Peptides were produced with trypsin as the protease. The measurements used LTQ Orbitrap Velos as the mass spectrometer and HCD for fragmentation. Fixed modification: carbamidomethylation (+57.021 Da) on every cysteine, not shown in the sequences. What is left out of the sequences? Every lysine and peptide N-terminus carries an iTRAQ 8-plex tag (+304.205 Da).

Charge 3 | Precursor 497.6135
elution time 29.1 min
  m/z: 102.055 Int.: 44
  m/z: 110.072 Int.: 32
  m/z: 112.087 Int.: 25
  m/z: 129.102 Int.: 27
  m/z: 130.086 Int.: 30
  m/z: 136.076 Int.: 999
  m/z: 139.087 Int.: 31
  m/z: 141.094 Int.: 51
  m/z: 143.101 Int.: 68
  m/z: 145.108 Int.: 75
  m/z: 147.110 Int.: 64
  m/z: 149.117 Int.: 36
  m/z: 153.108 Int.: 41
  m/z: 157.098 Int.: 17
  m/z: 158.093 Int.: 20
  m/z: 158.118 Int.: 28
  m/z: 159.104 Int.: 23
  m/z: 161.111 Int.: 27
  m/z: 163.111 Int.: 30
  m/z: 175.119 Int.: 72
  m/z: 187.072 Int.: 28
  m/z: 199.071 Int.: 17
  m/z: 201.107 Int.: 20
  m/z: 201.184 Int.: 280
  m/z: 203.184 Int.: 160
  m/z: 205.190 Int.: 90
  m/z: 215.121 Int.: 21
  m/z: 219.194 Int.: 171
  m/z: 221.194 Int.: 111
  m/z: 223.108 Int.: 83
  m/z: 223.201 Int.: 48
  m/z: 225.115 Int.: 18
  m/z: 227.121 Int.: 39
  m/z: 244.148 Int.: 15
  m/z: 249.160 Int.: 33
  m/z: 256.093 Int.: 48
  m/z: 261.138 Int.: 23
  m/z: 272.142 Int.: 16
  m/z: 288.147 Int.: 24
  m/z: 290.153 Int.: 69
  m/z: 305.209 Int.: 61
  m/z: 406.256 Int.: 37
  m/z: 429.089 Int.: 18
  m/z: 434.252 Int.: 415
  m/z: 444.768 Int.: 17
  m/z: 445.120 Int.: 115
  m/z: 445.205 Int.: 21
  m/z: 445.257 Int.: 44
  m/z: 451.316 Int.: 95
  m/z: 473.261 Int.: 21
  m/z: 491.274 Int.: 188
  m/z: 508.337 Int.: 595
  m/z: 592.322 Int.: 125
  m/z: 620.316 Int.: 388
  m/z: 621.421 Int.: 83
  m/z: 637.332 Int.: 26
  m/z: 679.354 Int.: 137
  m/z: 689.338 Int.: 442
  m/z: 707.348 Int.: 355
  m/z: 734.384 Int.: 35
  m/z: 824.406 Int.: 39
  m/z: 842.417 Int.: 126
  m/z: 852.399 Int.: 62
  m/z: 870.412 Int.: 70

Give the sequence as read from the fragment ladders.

The precursor appears at m/z 497.6135 with charge 3+; its neutral mass is 1489.819 Da.

y ions in order from the C-terminus, measured from water plus a proton (19.018):
y1 451.316: +432.298 = K(+304.21)
y2 508.337: +57.021 = G
y3 621.421: +113.084 = L/I
End of the y ladder to MH+: 869.40 = an open gap

Reading from the N-terminal end, the b series starts at a proton (1.007):
b1 434.252: +433.245 = E with the terminal +304.21
b2 491.274: +57.022 = G
b3 620.316: +129.042 = E
b4 707.348: +87.032 = S
b5 870.412: +163.064 = Y
Last b ion to MH+ minus water: 602.40 = an open gap

The peptide that matches is EGESYIGK, with a calculated mass of 1489.824 Da. Caveat: nothing in these steps tells L from I.

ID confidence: 0.99
Fragment ions: 102.055 immonium E; 136.076 immonium Y; 187.072 int. GE; 305.209 cleaved tag; 406.256 a1; 434.252 b1; 451.316 y1; 473.261 b2-H2O; 491.274 b2; 508.337 y2; 592.322 a3; 620.316 b3; 621.421 y3; 679.354 a4; 689.338 b4-H2O; 707.348 b4; 842.417 a5; 852.399 b5-H2O; 870.412 b5